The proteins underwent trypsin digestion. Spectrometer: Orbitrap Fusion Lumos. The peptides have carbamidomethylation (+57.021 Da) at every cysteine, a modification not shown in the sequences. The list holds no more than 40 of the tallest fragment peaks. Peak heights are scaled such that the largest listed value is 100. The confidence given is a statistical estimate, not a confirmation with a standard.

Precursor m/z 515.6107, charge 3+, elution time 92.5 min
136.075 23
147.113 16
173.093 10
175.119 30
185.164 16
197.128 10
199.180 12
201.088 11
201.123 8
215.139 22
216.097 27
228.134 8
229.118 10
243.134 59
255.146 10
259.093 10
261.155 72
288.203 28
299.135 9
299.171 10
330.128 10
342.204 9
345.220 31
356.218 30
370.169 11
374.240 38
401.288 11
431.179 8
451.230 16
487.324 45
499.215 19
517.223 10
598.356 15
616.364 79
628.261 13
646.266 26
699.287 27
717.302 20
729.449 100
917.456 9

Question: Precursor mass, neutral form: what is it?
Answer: In daltons, 1543.810, from (m/z − 1.00728) × 3.

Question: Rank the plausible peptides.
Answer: SQTAEEAVIELINK
Confidence: near certain

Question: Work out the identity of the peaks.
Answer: 147.113 is y1; 173.093 is int(TA); 201.088 is int(AE); 215.139 is int(IE-28); 216.097 is b2; 228.134 is int(IN); 243.134 is int(IE); 259.093 is int(EE); 261.155 is y2; 299.135 is b3-18; 330.128 is int(AEE); 342.204 is int(VIE); 356.218 is y6-18^2; 370.169 is b4-18; 374.240 is y3; 431.179 is int(TAEE); 487.324 is y4; 499.215 is b5-18; 517.223 is b5; 598.356 is y5-18; 616.364 is y5; 628.261 is b6-18; 646.266 is b6; 699.287 is b7-18; 717.302 is b7; 729.449 is y6

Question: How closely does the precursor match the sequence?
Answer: The m/z should be 515.6104 in theory, so the error is +0.6 ppm.